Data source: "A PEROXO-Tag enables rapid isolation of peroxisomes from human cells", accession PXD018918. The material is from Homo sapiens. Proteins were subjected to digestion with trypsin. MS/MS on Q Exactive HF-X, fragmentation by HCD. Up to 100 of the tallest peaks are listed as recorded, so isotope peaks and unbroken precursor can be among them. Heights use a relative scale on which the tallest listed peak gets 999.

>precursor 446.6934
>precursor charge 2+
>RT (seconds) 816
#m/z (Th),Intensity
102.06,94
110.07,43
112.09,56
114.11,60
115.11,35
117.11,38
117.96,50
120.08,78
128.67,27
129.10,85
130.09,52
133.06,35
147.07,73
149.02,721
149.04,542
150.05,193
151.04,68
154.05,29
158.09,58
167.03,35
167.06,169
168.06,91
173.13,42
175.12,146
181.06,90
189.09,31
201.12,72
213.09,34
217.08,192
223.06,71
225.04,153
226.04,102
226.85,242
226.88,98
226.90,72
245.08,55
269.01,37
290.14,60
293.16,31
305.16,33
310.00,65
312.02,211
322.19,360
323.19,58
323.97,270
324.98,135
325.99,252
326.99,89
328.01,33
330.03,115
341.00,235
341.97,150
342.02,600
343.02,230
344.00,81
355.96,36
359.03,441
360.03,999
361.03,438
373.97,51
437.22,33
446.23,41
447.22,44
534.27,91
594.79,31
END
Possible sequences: {"DENPDFR": 0.90}
Theoretical neutral mass: 891.3723 Da
Precursor error: -0.0 ppm
Matched intensity: 14%
Backbone bonds with an ion: 5 of 6
Taxon: Homo sapiens
Residues whose order the peaks leave open: D1-E2
What each peak is:
mz,ion
175.12,y1
322.19,y2
437.22,y3
534.27,y4
245.08,b2
158.09,y1-NH3
305.16,y2-NH3
217.08,a2
102.06,imm(E)
112.09,imm(R-NH3)
120.08,imm(F)
323.19,y2 M+1